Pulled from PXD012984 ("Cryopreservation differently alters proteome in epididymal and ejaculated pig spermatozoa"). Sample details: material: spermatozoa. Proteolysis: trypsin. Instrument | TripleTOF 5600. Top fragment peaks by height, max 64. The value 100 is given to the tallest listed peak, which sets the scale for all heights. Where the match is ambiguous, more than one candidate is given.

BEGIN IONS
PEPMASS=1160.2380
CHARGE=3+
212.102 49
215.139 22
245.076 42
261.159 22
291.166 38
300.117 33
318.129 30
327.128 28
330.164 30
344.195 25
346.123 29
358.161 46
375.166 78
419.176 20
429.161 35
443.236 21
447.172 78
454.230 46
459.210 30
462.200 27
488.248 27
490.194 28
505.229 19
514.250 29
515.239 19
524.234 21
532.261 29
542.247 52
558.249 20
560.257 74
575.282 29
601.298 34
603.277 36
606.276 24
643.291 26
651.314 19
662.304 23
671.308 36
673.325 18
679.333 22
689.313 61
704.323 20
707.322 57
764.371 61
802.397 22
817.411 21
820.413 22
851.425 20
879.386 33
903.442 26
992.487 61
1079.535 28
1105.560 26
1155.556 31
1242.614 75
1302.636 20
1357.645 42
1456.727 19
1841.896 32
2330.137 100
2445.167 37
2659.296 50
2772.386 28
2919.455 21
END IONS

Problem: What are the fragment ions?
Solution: 291.166 is y3, 454.230 is y4, 601.298 is y5, 764.371 is y6, 879.386 is y7, 992.487 is y8, 1105.560 is y9, 1242.614 is y10, 1357.645 is y11, 679.333 is y11 2+, 1456.727 is y12, 2330.137 is y20, 2445.167 is y21, 2659.296 is y23, 2772.386 is y24, 2919.455 is y25, 318.129 is b3, 447.172 is b4, 560.257 is b5, 707.322 is b6, 820.413 is b7, 300.117 is b3-H2O, 429.161 is b4-H2O, 542.247 is b5-H2O, 689.313 is b6-H2O, 802.397 is b7-H2O, 903.442 is b8-H2O, 419.176 is a4, 532.261 is a5, 212.102 is int(PN), 215.139 is int(IT), 245.076 is int(DE), 261.159 is int(LF), 327.128 is int(DPN), 330.164 is int(TID), 346.123 is int(TDE), 358.161 is int(DEL), 375.166 is int(PNY), 459.210 is int(TDEL), 488.248 is int(PNYL), 490.194 is int(DPNY), 505.229 is int(DELF), 514.250 is int(PTTVD), 575.282 is int(PNYLS), 651.314 is int(PTTVDH)

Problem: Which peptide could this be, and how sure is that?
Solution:
1. TTDELFITIDPNYLSPTTVDHLLDYFYSGK: very strong, 99%

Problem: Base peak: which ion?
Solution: The ion observed at m/z 2330.137 is y20. It represents the last 20 residues (PNYLSPTTVDHLLDYFYSGK), charge 1+.